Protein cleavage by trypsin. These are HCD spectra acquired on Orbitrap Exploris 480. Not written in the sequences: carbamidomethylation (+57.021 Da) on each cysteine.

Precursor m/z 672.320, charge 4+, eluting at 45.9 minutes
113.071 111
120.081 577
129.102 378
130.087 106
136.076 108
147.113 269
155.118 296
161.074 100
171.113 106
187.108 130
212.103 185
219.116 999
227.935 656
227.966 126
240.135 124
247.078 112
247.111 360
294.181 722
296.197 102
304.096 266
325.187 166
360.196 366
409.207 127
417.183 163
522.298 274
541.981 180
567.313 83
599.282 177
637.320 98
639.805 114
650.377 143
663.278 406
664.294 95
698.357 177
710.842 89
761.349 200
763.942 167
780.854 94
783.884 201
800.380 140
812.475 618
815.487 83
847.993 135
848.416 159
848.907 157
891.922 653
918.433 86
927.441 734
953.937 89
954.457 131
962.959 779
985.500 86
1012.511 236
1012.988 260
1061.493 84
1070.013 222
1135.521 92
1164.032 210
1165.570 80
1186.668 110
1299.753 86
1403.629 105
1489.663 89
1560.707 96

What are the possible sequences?
M[+15.9949]VIGMDVAASEFYRDGKYDLDFK
Estimated confidence: 99%
Close rivals: none close

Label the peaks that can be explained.
ion	m/z
imm(F)	120.081
y1-18	129.102
y1-17	130.087
imm(Y)	136.076
y1	147.113
IG internal	171.113
a2	219.116
b2	247.111
y2	294.181
b3-64	296.197
GMD internal	304.096
b3	360.196
y3	409.207
IGMD internal	417.183
y4	522.298
b6-64	599.282
y5	637.320
b6	663.278
b7-64	698.357
y12^2+	783.884
y6	800.380
y13^2+	848.416
y14^2+	891.922
y15-18^2+	918.433
y15^2+	927.441
y16-17^2+	954.457
y16^2+	962.959
y8	985.500
y18-17^2+	1061.493
y18^2+	1070.013
y19^2+	1135.521
y20^2+	1164.032

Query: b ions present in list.
b2, b3 and b6.

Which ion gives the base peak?
At m/z 219.116: a2, corresponding to the first 2 residues (MV), charge 1+, minus CO.